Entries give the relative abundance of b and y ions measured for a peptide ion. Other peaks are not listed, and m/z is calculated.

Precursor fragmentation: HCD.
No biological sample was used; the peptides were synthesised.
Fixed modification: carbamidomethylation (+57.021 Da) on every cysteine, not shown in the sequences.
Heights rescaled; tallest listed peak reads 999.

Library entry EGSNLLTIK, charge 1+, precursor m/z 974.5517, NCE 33
147.113	315	y1
187.071	29	b2
260.197	228	y2
274.103	39	b3
361.245	999	y3
388.146	410	b4
474.329	704	y4
501.230	955	b5
587.413	248	y5
614.314	324	b6
701.456	92	y6
715.362	327	b7
788.488	55	y7
828.446	74	b8
845.509	100	y8

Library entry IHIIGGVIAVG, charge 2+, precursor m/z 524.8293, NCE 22
175.108	205	y2
246.145	61	y3
251.150	10	b2
345.719	8	b7++
359.229	18	y4
364.234	15	b3
402.261	309	b8++
437.779	999	b9++
458.297	2	y5
477.318	14	b4
487.313	234	b10++
534.340	5	b5
572.340	5	y7
591.361	8	b6
685.424	3	y8
690.430	177	b7
803.514	275	b8
874.551	903	b9

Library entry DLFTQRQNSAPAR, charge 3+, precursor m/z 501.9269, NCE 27
175.119	22	y1
229.118	155	b2
343.209	89	y3
376.187	10	b3
414.246	31	y4
450.244	49	y8++
477.234	9	b4
501.278	55	y5
514.273	178	y9++
564.797	548	y10++
615.321	31	y6
629.812	152	b11++
638.331	999	y11++
743.379	10	y7

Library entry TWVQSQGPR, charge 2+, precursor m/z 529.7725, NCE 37
175.119	30	y1
272.172	30	y2
288.134	458	b2
329.193	78	y3
387.203	18	b3
457.252	49	y4
544.284	278	y5
672.342	578	y6
771.411	999	y7
957.490	31	y8

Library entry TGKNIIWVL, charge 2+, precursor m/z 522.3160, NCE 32
132.102	456	y1
231.170	525	y2
287.171	107	b3
401.214	93	b4
407.235	137	b7++
456.769	99	b8++
514.298	523	b5
627.382	929	b6
813.462	999	b7
912.530	145	b8

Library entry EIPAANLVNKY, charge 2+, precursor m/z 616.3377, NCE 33
182.081	65	y1
310.176	134	y2
340.187	5	b3
411.224	3	b4
411.229	3	y7++
424.219	181	y3
482.261	3	b5
495.274	999	y9++
523.287	121	y4
551.816	6	y10++
636.372	68	y5
709.388	5	b7
750.414	112	y6
808.456	110	b8
821.452	268	y7
892.489	222	y8
989.541	505	y9

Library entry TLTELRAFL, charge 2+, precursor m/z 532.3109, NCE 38
132.102	52	y1
215.139	184	b2
279.170	24	y2
316.187	22	b3
350.207	5	y3
393.229	12	b7++
445.229	5	b4
506.309	105	y4
619.393	390	y5
714.414	29	b6
748.435	220	y6
785.452	19	b7
849.483	999	y7
932.520	6	b8
962.567	36	y8

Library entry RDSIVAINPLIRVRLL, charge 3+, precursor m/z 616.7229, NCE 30
132.102	309	y1
272.135	359	b2
321.682	225	b6++
483.772	200	b9++
490.342	261	y8++
500.355	113	y4
571.320	162	b5
639.424	311	y11++
642.357	999	b6
674.907	131	b12++
688.959	274	y12++
745.501	174	y13++
755.441	554	b7
789.017	685	y14++
846.530	324	y15++
869.484	641	b8

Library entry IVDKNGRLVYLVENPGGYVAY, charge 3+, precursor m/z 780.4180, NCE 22
182.081	311	y1
213.160	12	b2
253.118	419	y2
352.187	70	y3
498.303	19	b9++
572.271	10	y5
579.835	21	b10++
636.377	26	b11++
685.911	58	b12++
726.346	77	y7
750.433	85	b13++
807.454	301	b14++
840.389	12	y8
884.491	89	b16++
913.002	773	b17++
994.534	999	b18++
1044.068	462	b19++
1079.586	207	b20++
1158.663	12	b10
1370.815	14	b12
1613.901	13	b14